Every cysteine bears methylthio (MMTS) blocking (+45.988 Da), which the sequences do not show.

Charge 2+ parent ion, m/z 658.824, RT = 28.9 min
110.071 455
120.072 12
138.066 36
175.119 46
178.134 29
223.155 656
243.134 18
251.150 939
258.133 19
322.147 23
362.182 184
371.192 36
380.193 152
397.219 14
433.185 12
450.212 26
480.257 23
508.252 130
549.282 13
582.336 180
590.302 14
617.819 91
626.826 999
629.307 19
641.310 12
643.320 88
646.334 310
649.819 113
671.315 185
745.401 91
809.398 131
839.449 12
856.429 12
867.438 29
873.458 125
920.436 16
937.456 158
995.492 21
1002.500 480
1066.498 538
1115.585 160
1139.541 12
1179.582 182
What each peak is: 175.119 (y1), 450.212 (y3), 549.282 (y4), 646.334 (y5), 809.398 (y6), 937.456 (y7), 1066.498 (y8), 1179.582 (y9), 251.150 (b2), 380.193 (b3), 508.252 (b4), 671.315 (b5), 867.438 (b7), 995.492 (b8), 433.185 (y3-17), 582.336 (y5-64), 629.307 (y5-17), 745.401 (y6-64), 873.458 (y7-64), 920.436 (y7-17), 1002.500 (y8-64), 1115.585 (y9-64), 362.182 (b3-18), 223.155 (a2), 480.257 (a4), 643.320 (a5), 626.826 (precursor-64^2), 649.819 (precursor-18^2), 243.134 (int LE), 371.192 (int LEQ), 110.071 (immonium H)
Match: HLEQYPVQM[Oxidation]R 99%
Elemental formula: C57H89N17O17S | Share of listed intensity explained: 96% | Backbone bonds with an ion: 9 of 9 | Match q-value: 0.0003

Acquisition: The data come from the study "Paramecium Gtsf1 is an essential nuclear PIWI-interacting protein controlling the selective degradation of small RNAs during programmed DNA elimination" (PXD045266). Taxon: Paramecium triaurelia. Recorded for this sample: strain: 51; material: whole cells; time: about 1.5 h before onset of autogamy; extract: anti-FLAG immunoprecipitation. Digestion of the proteins employed trypsin. Mass spectrometer used: LTQ Orbitrap Elite.